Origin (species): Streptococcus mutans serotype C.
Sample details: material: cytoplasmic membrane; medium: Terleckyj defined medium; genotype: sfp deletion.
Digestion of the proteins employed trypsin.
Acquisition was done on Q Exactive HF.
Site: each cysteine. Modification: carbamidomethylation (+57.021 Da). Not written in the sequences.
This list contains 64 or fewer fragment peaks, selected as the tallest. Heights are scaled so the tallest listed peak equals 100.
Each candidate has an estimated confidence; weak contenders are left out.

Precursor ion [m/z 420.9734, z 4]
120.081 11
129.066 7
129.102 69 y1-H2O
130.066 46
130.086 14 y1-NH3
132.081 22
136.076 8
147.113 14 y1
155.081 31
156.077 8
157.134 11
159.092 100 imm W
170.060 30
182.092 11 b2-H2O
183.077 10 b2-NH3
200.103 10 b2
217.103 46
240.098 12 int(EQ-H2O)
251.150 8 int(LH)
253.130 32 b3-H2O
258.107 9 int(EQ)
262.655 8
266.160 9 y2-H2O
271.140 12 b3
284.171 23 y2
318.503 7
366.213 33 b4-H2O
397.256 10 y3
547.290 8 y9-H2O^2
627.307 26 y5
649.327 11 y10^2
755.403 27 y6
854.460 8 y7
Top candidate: QAALWEQVKDDLHK
ID confidence: 99%
Lower-ranked matches: none
Modified residues: none | Molecular formula: C75H117N21O23 | Precursor mass error: +0.8 ppm | Explained intensity: 66% | Cleavages seen: 9 of 13 | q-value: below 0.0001 | Protein match: Phosphate import ATP-binding protein PstB 2 (pstB2, Q8DU23) | Precursor neutral mass: 1679.864 Da